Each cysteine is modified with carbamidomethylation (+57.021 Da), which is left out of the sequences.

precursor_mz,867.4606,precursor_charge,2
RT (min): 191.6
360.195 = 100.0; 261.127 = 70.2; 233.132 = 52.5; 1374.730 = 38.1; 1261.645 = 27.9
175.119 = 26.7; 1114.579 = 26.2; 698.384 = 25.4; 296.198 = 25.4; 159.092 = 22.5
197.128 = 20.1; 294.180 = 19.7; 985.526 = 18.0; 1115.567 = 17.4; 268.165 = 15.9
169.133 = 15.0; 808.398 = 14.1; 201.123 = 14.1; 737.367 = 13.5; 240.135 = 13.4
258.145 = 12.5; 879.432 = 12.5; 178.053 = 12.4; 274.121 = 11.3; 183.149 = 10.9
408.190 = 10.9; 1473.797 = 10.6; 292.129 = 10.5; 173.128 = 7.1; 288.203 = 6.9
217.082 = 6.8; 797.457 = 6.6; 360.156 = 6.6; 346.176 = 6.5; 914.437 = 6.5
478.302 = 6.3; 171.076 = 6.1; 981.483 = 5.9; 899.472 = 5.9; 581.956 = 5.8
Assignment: M(ox)LVLFETSVGYAIFK, probability 99%
PTMs: oxidation on M1
Calculated monoisotopic mass: 1732.9110 Da
Precursor error: -2.5 ppm
Bonds covered: 9 of 14
Protein's organism: Mus musculus
Measured neutral mass: 1732.907 Da
Fragment ions: b2-CH4SO 197.128, a2 233.132, b2 261.127, int(GYA) 292.129, y2 294.180, b3-CH4SO 296.198, b3 360.195, y4 478.302, y6 698.384, y7 797.457, y9 985.526, y10 1114.579, y11 1261.645, y12 1374.730, y13 1473.797

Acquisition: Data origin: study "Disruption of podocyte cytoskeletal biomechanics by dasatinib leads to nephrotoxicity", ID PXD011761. Sample origin: Mus musculus. Protease used: trypsin. MS instrument: Q Exactive.